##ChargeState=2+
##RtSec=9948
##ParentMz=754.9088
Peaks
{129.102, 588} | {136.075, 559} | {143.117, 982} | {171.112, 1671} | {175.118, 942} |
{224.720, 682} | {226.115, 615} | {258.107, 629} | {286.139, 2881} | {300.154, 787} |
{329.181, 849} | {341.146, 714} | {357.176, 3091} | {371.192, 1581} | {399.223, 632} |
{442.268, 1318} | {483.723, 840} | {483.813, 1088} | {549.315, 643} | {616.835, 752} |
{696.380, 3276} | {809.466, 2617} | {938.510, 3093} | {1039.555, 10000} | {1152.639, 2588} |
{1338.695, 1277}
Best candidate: VADAITEIFNIFR (99%)
Elemental formula: C70H109N17O20 | Monoisotopic mass: 1507.8035 Da | Bonds covered: 9 of 12 | Species: [Clostridium] asparagiforme | Neutral mass: 1507.803 Da | Residues the ladder does not order: V1-A2, N10-F12
Peaks accounted for: 143.117 is a2; 171.112 is b2; 175.118 is y1; 258.107 is internal-ADA; 286.139 is b3; 300.154 is internal-DAI; 329.181 is a4; 357.176 is b4; 371.192 is internal-ADAI; 549.315 is y4; 696.380 is y5; 809.466 is y6; 938.510 is y7; 1039.555 is y8; 1152.639 is y9; 1338.695 is y11

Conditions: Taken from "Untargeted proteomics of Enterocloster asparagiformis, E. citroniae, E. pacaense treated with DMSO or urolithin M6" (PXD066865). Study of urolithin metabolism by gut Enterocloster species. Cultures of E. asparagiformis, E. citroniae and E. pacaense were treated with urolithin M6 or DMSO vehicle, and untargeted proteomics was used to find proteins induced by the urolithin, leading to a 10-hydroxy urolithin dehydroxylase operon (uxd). Conditions of this sample: material: cell lysate; treatment: vehicle (DMSO); time: 4 h. Proteolytic enzyme: trypsin. Instrument for these spectra: Orbitrap Fusion.